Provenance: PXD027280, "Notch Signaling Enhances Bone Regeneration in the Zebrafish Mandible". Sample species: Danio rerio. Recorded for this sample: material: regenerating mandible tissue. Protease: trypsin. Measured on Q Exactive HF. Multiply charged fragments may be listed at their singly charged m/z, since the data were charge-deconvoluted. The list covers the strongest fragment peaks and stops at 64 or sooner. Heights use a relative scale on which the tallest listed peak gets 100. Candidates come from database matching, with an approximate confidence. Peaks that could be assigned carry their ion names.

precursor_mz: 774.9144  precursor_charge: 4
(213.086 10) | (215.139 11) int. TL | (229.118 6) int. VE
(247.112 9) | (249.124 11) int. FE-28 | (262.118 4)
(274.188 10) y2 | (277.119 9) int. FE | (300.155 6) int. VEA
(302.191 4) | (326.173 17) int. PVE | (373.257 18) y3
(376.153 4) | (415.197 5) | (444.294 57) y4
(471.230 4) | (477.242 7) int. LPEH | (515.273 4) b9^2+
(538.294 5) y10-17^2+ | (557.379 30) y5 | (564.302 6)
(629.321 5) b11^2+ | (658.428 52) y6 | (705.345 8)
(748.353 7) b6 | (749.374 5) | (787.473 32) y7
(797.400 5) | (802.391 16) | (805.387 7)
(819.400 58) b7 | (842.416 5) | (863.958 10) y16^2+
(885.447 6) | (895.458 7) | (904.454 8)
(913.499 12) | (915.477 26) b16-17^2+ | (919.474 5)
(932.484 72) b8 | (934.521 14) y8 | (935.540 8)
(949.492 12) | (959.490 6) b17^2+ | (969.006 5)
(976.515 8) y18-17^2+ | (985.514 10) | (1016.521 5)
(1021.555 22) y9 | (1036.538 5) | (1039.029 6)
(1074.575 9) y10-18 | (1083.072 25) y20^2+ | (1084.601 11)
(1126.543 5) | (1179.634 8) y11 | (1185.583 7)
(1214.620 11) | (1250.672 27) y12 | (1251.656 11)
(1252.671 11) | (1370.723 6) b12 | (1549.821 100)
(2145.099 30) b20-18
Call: GNYK[+57.0215]VEALPVELPEHIASASFETLAVVR, about even; alternatively [+57.0215]-GNYKVEALPVELPEHIASASFETLAVVR, less likely; alternatively GNYKVE[+57.0215]ALPVELPEHIASASFETLAVVR, less likely
Precursor neutral mass: 3095.628 Da